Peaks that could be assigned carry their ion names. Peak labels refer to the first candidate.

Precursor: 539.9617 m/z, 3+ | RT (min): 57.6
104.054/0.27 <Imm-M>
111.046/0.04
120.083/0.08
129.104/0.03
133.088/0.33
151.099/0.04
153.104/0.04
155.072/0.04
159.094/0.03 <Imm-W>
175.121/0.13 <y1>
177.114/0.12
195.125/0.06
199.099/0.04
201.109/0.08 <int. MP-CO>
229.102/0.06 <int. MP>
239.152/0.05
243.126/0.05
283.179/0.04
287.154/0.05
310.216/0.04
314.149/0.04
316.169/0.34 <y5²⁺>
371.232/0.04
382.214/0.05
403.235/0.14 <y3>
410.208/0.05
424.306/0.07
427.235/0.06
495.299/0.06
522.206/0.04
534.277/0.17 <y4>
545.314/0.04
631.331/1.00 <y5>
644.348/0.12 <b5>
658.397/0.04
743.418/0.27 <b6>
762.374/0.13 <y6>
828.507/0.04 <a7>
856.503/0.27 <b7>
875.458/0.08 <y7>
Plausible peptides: {"KSLEWVLMPMVER": "very strong, 99%"}
PTMs: none; Elemental formula: C73H120N18O19S2; Bonds covered: 7 of 12; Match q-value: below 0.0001; Protein: Protein translocase subunit SecA (secA, A0AB35G0V7); Protein's organism: Leuconostoc gelidum; Precursor neutral mass: 1616.863 Da; Order not fixed by the main ion series: K1-W5, V11-E12

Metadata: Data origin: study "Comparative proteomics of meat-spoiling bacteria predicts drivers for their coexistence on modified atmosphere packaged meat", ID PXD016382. The protease here was trypsin. Spectra were recorded on Q Exactive HF-X using HCD fragmentation.